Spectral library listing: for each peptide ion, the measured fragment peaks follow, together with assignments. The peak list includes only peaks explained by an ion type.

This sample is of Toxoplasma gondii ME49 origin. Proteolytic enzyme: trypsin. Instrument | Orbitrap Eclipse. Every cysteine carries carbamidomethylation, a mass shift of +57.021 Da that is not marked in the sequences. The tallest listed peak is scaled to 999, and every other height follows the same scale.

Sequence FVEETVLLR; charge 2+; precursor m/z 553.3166
86.096	291	immonium L/I
120.080	746	immonium F
175.119	119	y1
201.123	57	int. TV
219.149	664	a2
229.119	38	int. VE
247.144	163	b2
288.207	42	y2
401.285	76	y3
500.352	68	y4
601.403	195	y5
730.443	283	y6
818.442	59	b7
841.476	94	y7-H2O
859.486	999	y7
958.548	150	y8
Confidence in the match: very high, 99%

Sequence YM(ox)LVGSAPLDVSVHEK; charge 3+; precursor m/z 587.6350
110.070	298	immonium H
129.102	384	y1-H2O
130.086	111	y1-NH3
136.075	999	immonium Y
147.113	222	y1
216.098	134	int. GSA
258.145	139	y2-H2O
311.106	457	b2
326.172	348	int. PLD
360.194	165	b3-CH4SO
413.215	325	y3
424.191	258	b3
459.260	134	b4-CH4SO
512.279	646	y4
547.795	134	y10^2
599.317	488	y5
667.308	135	b6
698.384	236	y6
720.342	223	b7-H2O
738.356	287	b7
790.406	165	y15-H2O^2
813.413	793	y7
926.497	468	y8
948.491	266	b9
1023.549	791	y9
1238.649	216	y12
Confidence in the match: very high, 99%

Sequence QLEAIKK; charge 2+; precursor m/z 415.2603
84.044	153	immonium E-H2O
84.081	425	immonium K-NH3
86.096	282	immonium L/I
101.071	74	a1
101.107	37	immonium K
102.055	230	immonium E
129.102	999	y1-H2O
130.086	285	y1-NH3
147.113	393	y1
173.093	19	int. EA-CO
183.076	14	int. EA-H2O
201.087	108	int. EA
214.155	181	a2
224.139	166	b2-H2O
225.124	157	b2-NH3
242.150	39	b2
242.187	99	int. IK
243.135	20	int. LE
257.197	94	y2-H2O
258.181	41	y2-NH3
275.208	338	y2
285.684	145	y5-H2O^2
294.690	15	y5^2
314.171	59	int. LEA
342.209	24	b6^2
351.231	25	y6^2
353.182	110	b3-H2O
354.166	246	b3-NH3
371.193	19	b3
388.292	116	y3
406.255	444	precursor-H2O^2
406.747	292	precursor-NH3^2
424.219	407	b4-H2O
425.203	109	b4-NH3
442.265	28	int. EAIK
459.329	280	y4
537.303	155	b5-H2O
555.313	17	b5
570.360	136	y5-H2O
588.371	337	y5
665.397	67	b6-H2O
701.449	70	y6
Confidence in the match: very high, 99%